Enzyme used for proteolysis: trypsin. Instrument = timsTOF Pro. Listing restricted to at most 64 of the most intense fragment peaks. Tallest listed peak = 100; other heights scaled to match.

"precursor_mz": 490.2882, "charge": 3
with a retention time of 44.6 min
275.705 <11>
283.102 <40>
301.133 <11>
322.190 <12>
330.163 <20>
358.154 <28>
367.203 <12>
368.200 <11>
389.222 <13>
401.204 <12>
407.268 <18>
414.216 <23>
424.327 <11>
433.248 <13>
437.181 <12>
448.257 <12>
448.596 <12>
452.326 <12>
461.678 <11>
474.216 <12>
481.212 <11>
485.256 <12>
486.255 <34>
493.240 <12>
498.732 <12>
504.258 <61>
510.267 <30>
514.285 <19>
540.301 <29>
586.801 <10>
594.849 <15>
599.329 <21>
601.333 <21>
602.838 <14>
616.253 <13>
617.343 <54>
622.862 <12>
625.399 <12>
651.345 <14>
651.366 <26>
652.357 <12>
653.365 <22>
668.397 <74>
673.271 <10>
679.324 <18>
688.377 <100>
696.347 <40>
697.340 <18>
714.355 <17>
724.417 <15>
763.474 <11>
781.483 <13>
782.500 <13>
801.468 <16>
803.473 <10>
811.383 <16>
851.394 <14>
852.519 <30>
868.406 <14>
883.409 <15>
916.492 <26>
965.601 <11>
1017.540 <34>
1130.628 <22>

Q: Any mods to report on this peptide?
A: No, nothing to report.

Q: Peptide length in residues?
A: Number of residues: 13.

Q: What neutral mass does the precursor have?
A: The value is 1467.843 Da, the product of (m/z − 1.00728) and 3.

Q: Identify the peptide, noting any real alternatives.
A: KPLITDLALHYGK (0.99)

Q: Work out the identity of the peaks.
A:
- y6, 688.377
- b6, 668.397
- y4, 504.258
- y5, 617.343
- y9, 1017.540
- b8, 852.519
- int PLITD, 540.301
- int HYG, 358.154
- b6-NH3, 651.366
- y8, 916.492
- int LHY, 414.216
- b12-NH3++, 653.365
- y10, 1130.628
- y7, 801.468
- b7, 781.483
- y3, 367.203
- int TDLA, 401.204
- int ALHY, 485.256
- b4, 452.326
- int ALH, 322.190
- a4, 424.327
- b9, 965.601
- b7-H2O, 763.474